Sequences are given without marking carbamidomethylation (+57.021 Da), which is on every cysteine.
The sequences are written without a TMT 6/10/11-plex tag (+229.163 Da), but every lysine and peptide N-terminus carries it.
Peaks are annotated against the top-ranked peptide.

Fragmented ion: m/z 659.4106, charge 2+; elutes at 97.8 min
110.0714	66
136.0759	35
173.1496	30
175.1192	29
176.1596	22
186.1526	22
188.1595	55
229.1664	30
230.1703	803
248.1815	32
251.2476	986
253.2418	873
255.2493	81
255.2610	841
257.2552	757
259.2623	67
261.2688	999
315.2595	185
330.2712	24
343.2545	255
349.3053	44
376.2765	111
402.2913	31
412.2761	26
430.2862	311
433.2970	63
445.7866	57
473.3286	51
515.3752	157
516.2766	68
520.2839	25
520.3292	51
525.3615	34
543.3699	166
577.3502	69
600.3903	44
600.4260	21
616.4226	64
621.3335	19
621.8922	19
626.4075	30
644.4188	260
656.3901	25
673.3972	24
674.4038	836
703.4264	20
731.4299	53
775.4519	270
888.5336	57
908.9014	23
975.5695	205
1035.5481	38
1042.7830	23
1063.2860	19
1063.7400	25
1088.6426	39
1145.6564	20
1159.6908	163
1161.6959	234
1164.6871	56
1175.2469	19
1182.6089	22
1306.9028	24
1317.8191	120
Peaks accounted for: [(230.17, "cleaved tag"), (315.26, "a1"), (343.25, "b1"), (376.28, "y1"), (402.29, "a2"), (412.28, "b2-H2O"), (430.29, "b2"), (433.30, "y2"), (515.38, "a3"), (520.33, "y3"), (525.36, "b3-H2O"), (543.37, "b3"), (577.35, "y4"), (616.42, "a4"), (626.41, "b4-H2O"), (644.42, "b4"), (656.39, "y5-H2O"), (674.40, "y5"), (775.45, "y6"), (888.53, "y7"), (975.57, "y8"), (1317.82, "precursor")]
Proposed sequence: LSITPGSGK
Posterior probability: 0.99
Modifications: only the fixed ones; Monoisotopic mass: 1316.8069 Da; Precursor error: -0.2 ppm; Matched intensity: 40%; Bond coverage: 8 of 8; Taxon: Mytilus galloprovincialis; Measured neutral mass: 1316.807 Da; Stretches of unproven order: none

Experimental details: Organism of origin: Mytilus galloprovincialis. Experimental condition: run type: fraction series; material: gills; mixed conditions: control, solvent control (acetone) and TDCPP 10 µg/L at 7 and 28 days; extract: high pH reversed-phase peptide fraction; fraction: fraction 7. The sample was digested using trypsin. Spectra were acquired on LTQ Orbitrap Elite.